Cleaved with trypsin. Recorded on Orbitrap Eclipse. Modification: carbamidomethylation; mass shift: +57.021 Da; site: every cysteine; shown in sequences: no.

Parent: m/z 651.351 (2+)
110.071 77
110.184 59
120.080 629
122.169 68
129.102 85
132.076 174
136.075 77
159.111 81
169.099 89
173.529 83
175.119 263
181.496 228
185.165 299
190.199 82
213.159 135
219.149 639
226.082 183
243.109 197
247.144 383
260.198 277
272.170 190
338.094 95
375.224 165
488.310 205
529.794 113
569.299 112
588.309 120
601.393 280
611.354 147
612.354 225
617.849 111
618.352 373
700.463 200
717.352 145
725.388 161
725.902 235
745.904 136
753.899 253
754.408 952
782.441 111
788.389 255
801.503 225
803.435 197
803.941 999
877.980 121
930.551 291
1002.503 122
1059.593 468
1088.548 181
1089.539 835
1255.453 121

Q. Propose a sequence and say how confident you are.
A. NQEETVLLDLK
Probability: 0.99
Lower-ranked matches: none found

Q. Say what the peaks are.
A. 260.198: y2; 375.224: y3; 488.310: y4; 601.393: y5; 700.463: y6; 801.503: y7; 930.551: y8; 1059.593: y9; 243.109: b2; 129.102: y1-H2O; 226.082: b2-NH3

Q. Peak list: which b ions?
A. b2.

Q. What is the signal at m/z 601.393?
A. The ion y5 accounts for m/z 601.393: the last 5 residues (LLDLK), charge 1+.

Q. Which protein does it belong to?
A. RNA helicase (TGME49_210360, A0A125YWJ2), residues 566 to 576.

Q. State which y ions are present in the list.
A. y2, y3, y4, y5, y6, y7, y8 and y9.